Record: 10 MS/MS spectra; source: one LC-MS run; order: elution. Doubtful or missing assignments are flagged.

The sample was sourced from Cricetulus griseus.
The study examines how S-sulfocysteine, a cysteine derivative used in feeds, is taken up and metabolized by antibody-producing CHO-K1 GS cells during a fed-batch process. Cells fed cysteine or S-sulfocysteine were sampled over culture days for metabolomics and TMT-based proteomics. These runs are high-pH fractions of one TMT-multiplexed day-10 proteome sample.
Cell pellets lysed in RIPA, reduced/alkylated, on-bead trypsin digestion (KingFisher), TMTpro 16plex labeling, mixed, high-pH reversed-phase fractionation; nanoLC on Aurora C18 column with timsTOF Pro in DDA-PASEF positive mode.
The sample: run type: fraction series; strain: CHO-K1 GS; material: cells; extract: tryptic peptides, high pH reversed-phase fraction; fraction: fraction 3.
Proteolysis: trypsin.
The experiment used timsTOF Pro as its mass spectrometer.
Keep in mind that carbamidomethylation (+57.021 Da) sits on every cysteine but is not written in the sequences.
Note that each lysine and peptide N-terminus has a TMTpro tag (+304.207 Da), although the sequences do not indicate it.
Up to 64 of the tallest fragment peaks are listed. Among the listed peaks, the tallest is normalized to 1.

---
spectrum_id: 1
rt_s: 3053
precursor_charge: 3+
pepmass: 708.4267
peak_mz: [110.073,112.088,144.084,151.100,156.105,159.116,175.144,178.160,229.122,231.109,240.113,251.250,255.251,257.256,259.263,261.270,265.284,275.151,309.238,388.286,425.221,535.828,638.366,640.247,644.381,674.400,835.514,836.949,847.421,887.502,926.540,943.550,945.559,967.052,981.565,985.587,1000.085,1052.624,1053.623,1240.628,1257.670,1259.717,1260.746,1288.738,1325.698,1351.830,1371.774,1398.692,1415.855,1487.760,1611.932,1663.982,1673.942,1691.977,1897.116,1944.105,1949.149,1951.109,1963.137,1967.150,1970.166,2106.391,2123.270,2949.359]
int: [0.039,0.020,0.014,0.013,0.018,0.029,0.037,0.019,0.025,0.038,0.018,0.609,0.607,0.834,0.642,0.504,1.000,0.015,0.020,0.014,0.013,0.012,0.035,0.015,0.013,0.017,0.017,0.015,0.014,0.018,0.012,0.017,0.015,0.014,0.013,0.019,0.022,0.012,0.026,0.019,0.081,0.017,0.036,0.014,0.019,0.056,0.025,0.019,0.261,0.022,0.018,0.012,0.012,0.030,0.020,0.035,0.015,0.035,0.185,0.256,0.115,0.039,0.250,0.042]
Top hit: no confident match

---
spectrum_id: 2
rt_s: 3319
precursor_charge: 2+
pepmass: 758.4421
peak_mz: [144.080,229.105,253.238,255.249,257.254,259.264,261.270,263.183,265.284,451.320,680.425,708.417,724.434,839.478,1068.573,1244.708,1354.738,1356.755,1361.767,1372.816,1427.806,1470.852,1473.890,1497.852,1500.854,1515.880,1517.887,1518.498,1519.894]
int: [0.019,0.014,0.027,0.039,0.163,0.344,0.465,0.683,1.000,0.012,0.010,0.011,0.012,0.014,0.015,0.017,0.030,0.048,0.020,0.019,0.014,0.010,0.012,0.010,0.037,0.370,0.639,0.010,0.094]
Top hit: no peptide assigned

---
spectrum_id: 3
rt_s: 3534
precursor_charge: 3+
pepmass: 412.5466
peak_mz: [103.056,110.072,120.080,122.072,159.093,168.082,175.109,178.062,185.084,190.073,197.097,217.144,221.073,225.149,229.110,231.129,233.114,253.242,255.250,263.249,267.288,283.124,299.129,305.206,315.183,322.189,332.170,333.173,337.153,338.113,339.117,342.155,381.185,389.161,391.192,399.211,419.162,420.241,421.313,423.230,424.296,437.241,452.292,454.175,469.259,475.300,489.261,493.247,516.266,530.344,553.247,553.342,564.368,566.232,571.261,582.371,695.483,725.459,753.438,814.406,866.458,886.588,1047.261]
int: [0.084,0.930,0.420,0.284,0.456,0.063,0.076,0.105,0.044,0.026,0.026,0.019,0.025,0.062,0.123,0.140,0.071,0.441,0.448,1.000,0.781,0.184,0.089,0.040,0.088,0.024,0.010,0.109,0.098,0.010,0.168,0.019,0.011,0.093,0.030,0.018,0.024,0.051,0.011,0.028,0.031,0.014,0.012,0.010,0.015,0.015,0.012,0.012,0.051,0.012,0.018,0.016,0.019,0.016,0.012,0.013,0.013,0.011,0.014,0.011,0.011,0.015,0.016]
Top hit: no confident match

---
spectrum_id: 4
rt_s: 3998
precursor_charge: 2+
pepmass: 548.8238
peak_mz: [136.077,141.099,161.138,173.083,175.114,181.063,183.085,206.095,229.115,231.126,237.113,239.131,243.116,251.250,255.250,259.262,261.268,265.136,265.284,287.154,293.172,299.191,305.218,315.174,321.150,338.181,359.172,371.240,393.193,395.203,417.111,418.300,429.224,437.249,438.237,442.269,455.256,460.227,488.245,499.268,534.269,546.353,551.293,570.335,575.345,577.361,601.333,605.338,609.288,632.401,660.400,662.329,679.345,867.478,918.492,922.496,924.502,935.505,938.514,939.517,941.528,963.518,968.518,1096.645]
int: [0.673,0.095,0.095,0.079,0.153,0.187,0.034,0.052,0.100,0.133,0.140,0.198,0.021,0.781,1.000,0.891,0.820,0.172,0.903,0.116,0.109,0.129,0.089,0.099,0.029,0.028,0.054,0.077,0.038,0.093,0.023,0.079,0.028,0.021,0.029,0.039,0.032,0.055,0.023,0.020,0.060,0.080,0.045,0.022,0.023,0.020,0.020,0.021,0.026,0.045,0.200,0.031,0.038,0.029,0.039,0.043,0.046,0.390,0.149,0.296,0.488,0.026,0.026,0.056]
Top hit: no confident match

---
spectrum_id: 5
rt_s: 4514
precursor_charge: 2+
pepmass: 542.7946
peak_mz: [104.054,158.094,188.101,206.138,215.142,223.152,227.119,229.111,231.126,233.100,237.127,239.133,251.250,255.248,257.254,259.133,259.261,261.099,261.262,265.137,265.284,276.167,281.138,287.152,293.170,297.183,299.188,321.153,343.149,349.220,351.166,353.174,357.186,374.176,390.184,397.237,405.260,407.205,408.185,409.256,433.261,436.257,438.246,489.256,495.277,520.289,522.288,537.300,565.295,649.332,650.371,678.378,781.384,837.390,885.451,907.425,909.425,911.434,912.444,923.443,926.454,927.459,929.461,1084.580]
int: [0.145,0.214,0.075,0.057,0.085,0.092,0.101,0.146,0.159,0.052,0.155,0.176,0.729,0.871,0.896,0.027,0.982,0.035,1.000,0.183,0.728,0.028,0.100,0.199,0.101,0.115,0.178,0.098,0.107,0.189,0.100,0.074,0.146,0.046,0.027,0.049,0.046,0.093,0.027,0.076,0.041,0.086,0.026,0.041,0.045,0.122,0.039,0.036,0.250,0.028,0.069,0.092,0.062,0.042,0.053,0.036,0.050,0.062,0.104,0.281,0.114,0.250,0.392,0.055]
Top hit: unknown

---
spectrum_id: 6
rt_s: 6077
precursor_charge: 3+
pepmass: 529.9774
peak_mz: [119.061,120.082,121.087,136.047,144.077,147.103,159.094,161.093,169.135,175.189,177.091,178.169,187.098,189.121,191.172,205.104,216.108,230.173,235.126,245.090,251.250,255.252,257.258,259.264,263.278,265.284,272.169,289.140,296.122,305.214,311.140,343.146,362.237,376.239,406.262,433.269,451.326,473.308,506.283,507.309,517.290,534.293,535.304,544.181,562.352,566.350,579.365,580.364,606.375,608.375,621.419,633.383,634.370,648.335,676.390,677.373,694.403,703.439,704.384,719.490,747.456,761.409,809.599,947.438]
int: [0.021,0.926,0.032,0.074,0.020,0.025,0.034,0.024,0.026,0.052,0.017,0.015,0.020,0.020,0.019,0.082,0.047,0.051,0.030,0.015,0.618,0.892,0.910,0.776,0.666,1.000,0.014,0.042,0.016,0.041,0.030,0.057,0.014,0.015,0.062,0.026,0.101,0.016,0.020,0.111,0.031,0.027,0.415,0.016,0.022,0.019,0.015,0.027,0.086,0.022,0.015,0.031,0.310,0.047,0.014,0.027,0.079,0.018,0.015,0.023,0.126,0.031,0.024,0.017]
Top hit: TLDFLNEK - likely
Fragment matches: 451.326 y1, 580.364 y2, 694.403 y3, 535.304 y6²⁺, 406.262 b1, 634.370 b3, 562.352 y2-H2O, 676.390 y3-H2O, 677.373 y3-NH3, 606.375 a3, 120.082 immonium F, 305.214 cleaved tag, 121.087 immonium F isotope

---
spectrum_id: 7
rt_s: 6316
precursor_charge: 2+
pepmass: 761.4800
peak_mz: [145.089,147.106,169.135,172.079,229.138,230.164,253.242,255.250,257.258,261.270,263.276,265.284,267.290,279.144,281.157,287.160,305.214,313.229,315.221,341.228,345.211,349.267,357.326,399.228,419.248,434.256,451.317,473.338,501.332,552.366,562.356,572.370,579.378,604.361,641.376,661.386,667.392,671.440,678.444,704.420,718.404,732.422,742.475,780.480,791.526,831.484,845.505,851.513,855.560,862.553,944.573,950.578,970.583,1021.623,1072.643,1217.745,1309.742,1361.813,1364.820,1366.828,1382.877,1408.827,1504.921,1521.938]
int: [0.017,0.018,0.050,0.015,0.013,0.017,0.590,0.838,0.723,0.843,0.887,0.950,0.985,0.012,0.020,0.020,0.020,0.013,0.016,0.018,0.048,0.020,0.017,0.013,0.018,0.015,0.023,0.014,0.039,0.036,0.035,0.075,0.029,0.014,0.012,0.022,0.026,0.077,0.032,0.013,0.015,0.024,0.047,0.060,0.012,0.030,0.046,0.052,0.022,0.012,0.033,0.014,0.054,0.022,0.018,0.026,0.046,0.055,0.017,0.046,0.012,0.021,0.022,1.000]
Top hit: PVAVALDTK - very likely
Fragment matches: 451.317 y1, 552.366 y2, 667.392 y3, 780.480 y4, 851.513 y5, 950.578 y6, 1021.623 y7, 501.332 b2, 572.370 b3, 671.440 b4, 742.475 b5, 855.560 b6, 970.583 b7, 473.338 a2, 1521.938 prec, 305.214 cleaved tag
Apparently also in the isolation window: NLEAIVQK/2 at m/z 761.98, with 579.378 y2, 661.386 b3, 678.444 y3, 732.422 b4, 791.526 y4, 845.505 b5, 944.573 b6

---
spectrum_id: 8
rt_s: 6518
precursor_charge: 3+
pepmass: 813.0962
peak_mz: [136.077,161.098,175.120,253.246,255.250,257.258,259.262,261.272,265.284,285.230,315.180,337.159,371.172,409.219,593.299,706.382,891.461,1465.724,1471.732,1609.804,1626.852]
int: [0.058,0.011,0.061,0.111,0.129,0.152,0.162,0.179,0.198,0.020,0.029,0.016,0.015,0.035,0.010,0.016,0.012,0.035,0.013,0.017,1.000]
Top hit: TFMETTDPSTASTLQAK - toss-up; alternatively IM[Oxidation]FAWGQRTDVTFEFIR - long shot
Fragment matches (first sequence): -

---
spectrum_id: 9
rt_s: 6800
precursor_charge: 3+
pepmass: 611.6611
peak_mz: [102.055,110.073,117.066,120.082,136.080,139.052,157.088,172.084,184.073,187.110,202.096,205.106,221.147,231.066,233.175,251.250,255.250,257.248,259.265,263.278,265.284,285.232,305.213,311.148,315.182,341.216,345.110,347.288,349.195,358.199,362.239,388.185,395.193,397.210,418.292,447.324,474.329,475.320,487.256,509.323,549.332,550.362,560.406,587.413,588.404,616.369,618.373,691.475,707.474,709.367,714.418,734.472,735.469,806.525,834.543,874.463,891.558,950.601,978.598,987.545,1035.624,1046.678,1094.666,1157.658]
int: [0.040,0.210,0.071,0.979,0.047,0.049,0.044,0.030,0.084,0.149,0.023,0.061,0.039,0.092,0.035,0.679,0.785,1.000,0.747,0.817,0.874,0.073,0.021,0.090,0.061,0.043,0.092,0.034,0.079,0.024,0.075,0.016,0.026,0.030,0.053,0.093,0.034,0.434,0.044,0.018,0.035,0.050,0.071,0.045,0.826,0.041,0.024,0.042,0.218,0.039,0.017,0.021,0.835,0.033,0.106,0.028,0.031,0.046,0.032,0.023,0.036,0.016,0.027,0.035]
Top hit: IMCHLEEVGLTAR - long shot
Fragment matches: 616.369 y6, 874.463 y8, 987.545 y9, 418.292 b1, 549.332 b2, 709.367 b3, 102.055 immonium E, 110.073 immonium H, 305.213 cleaved tag

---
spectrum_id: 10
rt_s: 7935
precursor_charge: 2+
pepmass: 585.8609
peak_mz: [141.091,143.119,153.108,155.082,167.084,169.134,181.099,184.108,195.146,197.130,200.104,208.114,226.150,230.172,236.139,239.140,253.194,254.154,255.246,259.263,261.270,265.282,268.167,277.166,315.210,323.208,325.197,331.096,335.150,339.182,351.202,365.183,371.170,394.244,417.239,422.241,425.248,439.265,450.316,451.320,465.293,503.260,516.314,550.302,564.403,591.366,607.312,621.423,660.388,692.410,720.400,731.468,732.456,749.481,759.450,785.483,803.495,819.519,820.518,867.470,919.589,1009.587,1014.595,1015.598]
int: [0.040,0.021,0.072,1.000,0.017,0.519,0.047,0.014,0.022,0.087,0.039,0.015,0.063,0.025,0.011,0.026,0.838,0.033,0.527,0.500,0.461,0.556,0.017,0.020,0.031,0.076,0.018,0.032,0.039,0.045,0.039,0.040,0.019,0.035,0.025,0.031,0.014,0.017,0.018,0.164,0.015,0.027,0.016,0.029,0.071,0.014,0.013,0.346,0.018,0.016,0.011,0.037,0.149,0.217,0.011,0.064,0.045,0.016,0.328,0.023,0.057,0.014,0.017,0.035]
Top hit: unidentified